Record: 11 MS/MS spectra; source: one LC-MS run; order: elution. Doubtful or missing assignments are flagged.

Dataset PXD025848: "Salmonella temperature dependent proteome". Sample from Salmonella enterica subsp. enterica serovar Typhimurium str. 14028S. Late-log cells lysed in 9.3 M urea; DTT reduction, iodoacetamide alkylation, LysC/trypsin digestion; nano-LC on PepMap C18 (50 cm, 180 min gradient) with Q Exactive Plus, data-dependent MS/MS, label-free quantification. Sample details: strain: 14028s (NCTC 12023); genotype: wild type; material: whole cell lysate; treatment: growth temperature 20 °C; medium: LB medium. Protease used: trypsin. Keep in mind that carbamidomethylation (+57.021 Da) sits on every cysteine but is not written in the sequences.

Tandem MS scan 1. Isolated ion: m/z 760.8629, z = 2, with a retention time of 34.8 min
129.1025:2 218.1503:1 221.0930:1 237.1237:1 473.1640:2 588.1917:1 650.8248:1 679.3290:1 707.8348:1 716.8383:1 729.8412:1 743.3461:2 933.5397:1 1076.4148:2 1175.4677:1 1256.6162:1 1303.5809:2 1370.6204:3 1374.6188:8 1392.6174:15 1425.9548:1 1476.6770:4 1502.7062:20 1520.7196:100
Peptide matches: {"KTDQQLHEYCAK": "probable, 90%"}
Bonds covered: 3 of 11
Marked peaks:
129.1025 y1-H2O
218.1503 y2
1303.5809 b10
1374.6188 b11
1392.6174 y11
1520.7196 p

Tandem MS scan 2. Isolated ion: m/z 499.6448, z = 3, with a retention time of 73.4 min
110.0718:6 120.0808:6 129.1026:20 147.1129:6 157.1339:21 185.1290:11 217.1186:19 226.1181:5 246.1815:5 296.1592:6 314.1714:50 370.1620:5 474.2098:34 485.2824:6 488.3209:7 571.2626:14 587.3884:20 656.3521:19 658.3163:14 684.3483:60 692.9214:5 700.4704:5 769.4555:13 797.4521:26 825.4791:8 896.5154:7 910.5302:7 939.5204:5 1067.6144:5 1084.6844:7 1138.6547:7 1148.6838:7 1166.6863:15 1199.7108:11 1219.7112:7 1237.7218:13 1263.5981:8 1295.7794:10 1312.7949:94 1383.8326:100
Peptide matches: {"LALDRDIIVNKVK": "confident, 99%"}
Bonds covered: 9 of 12
Marked peaks:
129.1026 y1-H2O
147.1129 y1
157.1339 a2
185.1290 b2
246.1815 y2
488.3209 y4
587.3884 y5
700.4704 y6
769.4555 a7
797.4521 b7
910.5302 b8
1084.6844 y9
1199.7108 y10
1295.7794 y11-NH3
1312.7949 y11
1383.8326 y12

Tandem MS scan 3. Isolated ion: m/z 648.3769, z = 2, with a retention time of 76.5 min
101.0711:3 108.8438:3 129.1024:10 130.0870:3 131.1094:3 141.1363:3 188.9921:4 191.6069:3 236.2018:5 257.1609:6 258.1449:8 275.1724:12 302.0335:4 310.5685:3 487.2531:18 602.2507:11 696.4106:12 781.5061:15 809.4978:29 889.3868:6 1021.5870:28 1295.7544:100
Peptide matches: {"ARIAGINIPDQK": "probable, 90%"}
Bonds covered: 3 of 11
Marked peaks:
101.0711 imm. Q
129.1024 y1-H2O
130.0870 y1-NH3
257.1609 y2-H2O
258.1449 y2-NH3
275.1724 y2
487.2531 y4
696.4106 b7
781.5061 a8
809.4978 b8
1021.5870 b10
1295.7544 p

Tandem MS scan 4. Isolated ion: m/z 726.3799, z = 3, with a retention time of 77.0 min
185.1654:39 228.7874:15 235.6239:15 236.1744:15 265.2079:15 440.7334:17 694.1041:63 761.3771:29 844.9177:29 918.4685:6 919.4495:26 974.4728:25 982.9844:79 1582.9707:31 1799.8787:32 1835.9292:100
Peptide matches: {"VIEFSDDSIEARQREIAAK": "possible, 60%"}
Marked peaks:
185.1654 a2
844.9177 y15++
918.4685 y16++
974.4728 y17-NH3++
982.9844 y17++
1835.9292 y16

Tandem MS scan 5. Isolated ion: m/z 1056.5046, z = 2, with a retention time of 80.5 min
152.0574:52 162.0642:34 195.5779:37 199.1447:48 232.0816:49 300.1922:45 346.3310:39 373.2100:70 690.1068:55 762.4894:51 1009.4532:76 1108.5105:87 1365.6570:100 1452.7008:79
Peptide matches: {"VVTASDSSGTVVDESGFTPEK": "probable, 90%"}
Bonds covered: 7 of 20
Marked peaks:
199.1447 b2
300.1922 b3
373.2100 y3
1009.4532 y9
1108.5105 y10
1365.6570 y13
1452.7008 y14

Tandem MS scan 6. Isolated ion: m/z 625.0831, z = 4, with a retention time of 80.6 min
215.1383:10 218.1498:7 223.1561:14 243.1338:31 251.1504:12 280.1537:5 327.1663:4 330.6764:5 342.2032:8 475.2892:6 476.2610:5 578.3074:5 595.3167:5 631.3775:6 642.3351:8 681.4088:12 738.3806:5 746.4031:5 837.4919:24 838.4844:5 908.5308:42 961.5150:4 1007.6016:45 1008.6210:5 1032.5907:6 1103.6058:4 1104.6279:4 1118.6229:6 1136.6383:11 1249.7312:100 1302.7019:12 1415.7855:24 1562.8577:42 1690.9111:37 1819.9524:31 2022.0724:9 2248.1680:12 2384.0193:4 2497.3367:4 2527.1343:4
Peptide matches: {"HIPQTTEQFLLRSEADGVEAKK": "confident, 99%"}
Bonds covered: 11 of 21
Marked peaks:
223.1561 a2
251.1504 b2
280.1537 b5-H2O++
327.1663 int. PQT
330.6764 b6-H2O++
475.2892 y4
476.2610 b4
595.3167 y11++
631.3775 y6
746.4031 y7
1302.7019 y12
1415.7855 y13
1562.8577 y14
1690.9111 y15
1819.9524 y16
2022.0724 y18

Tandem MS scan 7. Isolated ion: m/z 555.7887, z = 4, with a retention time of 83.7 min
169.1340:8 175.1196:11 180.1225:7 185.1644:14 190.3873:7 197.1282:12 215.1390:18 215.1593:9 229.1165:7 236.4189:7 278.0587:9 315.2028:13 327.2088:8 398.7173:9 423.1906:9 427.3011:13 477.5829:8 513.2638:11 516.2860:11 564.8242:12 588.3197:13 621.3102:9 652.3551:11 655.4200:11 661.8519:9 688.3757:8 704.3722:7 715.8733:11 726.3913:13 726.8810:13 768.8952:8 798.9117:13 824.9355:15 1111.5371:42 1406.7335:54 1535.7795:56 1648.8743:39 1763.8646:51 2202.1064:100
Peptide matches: {"QLTNDLETARAEGLFKEER": "probable, 90%"}
Bonds covered: 5 of 18
Marked peaks:
175.1196 y1
315.2028 a3
824.9355 y14++
1406.7335 y12
1535.7795 y13
1648.8743 y14
1763.8646 y15

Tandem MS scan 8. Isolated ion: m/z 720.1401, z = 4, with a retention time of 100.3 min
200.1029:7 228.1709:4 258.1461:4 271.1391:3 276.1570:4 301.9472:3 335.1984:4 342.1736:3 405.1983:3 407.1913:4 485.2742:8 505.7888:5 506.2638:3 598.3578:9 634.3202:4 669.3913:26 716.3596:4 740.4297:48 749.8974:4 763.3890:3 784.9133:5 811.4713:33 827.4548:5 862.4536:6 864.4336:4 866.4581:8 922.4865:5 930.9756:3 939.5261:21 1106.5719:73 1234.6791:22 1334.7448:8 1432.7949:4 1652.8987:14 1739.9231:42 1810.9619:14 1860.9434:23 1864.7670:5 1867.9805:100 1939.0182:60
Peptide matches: {"KENIIAAAQAGASGYVVKPFTAATLEEK": "confident, 99%"}
Bonds covered: 17 of 27
Marked peaks:
200.1029 int. AQ
228.1709 int. VK
258.1461 b2
271.1391 int. AAQ
276.1570 y2
335.1984 b6++
405.1983 y3
407.1913 int. SGYV
485.2742 b4
505.7888 b10++
598.3578 b5
669.3913 b6
740.4297 b7
811.4713 b8
862.4536 y8
922.4865 b9-NH3
939.5261 b9
1106.5719 y10
1234.6791 y11
1432.7949 y13
1652.8987 y15
1739.9231 y16
1810.9619 y17
1867.9805 y18
1939.0182 y19

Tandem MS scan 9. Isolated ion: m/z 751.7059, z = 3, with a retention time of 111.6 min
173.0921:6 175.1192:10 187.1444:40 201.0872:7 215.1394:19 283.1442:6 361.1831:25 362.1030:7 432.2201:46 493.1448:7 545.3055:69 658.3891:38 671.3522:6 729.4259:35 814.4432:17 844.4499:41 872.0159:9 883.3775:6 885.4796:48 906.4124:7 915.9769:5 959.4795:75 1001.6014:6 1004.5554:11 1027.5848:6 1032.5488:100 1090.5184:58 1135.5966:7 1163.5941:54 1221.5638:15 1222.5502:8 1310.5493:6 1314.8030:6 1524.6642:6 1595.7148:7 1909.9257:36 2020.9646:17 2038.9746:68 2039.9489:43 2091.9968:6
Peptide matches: {"TLESGRAVAFMMDDALLAGER": "confident, 99%"}
Bonds covered: 14 of 20
Marked peaks:
175.1192 y1
187.1444 a2
215.1394 b2
361.1831 y3
362.1030 int. MDD
432.2201 y4
493.1448 int. MMDD
545.3055 y5
658.3891 y6
729.4259 y7
814.4432 b8
844.4499 y8
885.4796 b9
959.4795 y9
1004.5554 a10
1032.5488 b10
1090.5184 y10
1135.5966 a11
1163.5941 b11
1221.5638 y11
1595.7148 b15
1909.9257 y18
2020.9646 y19-H2O
2038.9746 y19

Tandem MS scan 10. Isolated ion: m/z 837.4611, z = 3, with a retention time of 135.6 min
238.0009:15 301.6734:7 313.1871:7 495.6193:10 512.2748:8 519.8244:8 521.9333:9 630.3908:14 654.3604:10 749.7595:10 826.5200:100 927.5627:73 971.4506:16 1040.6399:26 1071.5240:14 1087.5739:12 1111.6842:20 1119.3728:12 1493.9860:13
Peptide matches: {"ALQQAAAGEMVLSEALTPVLAASLR": "probable, 90%"}
Bonds covered: 9 of 24
Marked peaks:
313.1871 b3
512.2748 b5
630.3908 y6
654.3604 b7
826.5200 y8
927.5627 y9
971.4506 b10
1040.6399 y10
1111.6842 y11

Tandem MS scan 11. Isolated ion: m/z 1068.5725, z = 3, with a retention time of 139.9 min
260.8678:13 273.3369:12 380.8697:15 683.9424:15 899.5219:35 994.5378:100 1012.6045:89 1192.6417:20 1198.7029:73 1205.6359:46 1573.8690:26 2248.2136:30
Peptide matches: {"LYDRLFSVPNPGAAEDFLSVINPESLVIK": "possible, 60%"}
Marked peaks:
899.5219 y8
994.5378 b8
1012.6045 y9
1198.7029 y11
1205.6359 b10
1573.8690 y14